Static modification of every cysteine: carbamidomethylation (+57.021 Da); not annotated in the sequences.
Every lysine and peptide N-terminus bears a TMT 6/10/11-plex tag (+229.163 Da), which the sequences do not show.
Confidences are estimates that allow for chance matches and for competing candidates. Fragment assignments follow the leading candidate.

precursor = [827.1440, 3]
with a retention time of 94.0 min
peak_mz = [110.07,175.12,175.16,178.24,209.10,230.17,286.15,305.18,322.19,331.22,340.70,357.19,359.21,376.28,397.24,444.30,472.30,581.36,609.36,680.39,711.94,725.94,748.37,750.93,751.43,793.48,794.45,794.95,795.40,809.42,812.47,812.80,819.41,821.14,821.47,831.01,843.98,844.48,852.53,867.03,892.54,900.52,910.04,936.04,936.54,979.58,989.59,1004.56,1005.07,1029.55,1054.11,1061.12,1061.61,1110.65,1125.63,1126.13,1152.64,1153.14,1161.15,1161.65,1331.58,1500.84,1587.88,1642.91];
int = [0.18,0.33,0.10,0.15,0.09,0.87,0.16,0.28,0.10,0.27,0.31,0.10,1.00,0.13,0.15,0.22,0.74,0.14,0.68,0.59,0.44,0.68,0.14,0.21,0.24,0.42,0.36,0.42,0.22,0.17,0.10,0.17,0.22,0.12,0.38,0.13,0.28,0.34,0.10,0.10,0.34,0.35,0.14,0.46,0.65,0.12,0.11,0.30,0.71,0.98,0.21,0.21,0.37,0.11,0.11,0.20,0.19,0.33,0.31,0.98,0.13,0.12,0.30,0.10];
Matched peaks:
Imm-H 110.07
y1+ 175.12
internal HA 209.10
cleaved tag 230.17
y2-NH3+ 286.15
b3++ 305.18
internal IHA 322.19
a1+ 331.22
b4++ 340.70
y3-NH3+ 357.19
b1+ 359.21
b5++ 397.24
a2+ 444.30
b2+ 472.30
a3+ 581.36
b3+ 609.36
b4+ 680.39
b10++ 725.94
y6+ 748.37
y12++ 750.93
y12++ M+1 751.43
b5+ 793.48
y13++ 794.45
y13++ M+1 794.95
y7+ 819.41
p-H2O+++ 821.14
p-NH3+++ 821.47
b12++ 831.01
y14++ 843.98
y14++ M+1 844.48
b6+ 892.54
y15++ 900.52
b14++ 910.04
y16++ 936.04
y16++ M+1 936.54
b7+ 979.58
y17++ 1004.56
y17++ M+1 1005.07
y9+ 1029.55
y18++ 1061.12
y18++ M+1 1061.61
b18++ 1153.14
y12+ 1500.84
y13+ 1587.88
Suggested sequence: EIHALVSGGKPLASWTAQR (firm, 99%)
PTMs: only the fixed ones; Matched intensity: 79%; Bonds covered: 12 of 18; Measured neutral mass: 2478.410 Da; Order not shown by the fragments: G8-K10, P11-L12, W15-Q18

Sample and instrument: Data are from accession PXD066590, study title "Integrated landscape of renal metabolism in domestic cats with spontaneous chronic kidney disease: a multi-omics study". The origin of the sample is Felis catus. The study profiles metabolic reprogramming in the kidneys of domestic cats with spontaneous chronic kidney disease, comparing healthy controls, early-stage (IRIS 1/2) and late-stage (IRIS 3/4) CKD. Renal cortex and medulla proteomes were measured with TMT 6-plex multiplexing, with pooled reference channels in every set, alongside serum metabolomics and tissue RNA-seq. Sample details: material: kidney cortex. Cleaved with trypsin. Spectra were acquired on Orbitrap Fusion Lumos.